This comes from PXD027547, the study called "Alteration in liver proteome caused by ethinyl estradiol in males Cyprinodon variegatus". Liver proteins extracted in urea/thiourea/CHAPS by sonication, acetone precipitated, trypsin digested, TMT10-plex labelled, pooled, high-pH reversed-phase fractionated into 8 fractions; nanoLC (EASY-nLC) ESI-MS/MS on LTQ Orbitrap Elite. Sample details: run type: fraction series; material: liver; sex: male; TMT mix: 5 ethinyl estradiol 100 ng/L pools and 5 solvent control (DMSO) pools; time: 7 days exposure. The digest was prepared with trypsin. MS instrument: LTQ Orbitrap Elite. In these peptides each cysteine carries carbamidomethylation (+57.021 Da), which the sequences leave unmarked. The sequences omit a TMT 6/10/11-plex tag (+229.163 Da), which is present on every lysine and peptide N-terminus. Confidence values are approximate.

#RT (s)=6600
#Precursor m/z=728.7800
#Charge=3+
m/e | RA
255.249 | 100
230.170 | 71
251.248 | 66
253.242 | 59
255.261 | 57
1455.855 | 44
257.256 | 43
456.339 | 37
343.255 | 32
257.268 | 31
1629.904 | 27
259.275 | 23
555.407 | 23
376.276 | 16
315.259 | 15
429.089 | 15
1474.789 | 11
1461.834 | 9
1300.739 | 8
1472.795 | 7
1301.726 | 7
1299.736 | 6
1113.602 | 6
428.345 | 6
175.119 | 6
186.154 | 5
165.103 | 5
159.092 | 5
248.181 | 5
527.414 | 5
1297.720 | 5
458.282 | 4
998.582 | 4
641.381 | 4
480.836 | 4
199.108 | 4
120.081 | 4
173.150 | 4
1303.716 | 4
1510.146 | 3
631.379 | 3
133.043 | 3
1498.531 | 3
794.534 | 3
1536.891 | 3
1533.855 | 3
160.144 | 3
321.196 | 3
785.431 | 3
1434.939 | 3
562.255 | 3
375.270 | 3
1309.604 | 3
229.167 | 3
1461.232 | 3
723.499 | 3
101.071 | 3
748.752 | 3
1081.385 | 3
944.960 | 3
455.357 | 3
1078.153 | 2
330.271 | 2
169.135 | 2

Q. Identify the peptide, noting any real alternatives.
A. LLVPAAEGEDNLKK (99%)

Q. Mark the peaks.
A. tag ion at 230.170, a1 at 315.259, b1 at 343.255, y1 at 376.276, a2 at 428.345, b2 at 456.339, y4++ at 480.836, a3 at 527.414, b3 at 555.407, y7++ at 631.379, b5 at 723.499, b6 at 794.534, y9 at 1461.834

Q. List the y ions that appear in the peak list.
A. y1, y4, y7 and y9.